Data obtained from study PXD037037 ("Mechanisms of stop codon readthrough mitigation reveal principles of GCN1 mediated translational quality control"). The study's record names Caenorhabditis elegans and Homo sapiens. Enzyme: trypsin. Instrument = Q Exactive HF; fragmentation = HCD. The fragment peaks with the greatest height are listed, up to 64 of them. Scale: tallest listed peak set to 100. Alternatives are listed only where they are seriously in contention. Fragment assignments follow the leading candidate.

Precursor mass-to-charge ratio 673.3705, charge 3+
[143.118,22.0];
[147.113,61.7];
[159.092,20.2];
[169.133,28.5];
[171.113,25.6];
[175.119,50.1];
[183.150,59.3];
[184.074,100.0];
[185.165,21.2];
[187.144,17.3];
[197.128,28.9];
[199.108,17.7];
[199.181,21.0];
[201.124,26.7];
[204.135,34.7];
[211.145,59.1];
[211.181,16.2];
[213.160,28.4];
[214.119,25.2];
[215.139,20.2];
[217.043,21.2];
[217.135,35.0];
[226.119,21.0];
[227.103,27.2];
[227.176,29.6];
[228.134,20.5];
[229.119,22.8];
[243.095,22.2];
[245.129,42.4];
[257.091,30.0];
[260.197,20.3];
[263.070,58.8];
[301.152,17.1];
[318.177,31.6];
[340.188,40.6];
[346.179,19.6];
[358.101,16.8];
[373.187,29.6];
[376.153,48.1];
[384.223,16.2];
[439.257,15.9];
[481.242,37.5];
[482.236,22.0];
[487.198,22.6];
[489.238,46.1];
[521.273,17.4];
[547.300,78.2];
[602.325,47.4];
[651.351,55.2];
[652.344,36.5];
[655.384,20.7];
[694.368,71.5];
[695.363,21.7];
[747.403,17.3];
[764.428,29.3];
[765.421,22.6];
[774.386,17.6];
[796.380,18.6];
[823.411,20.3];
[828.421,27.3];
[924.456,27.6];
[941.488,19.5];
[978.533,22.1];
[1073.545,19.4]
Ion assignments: none made
Likeliest peptide: none found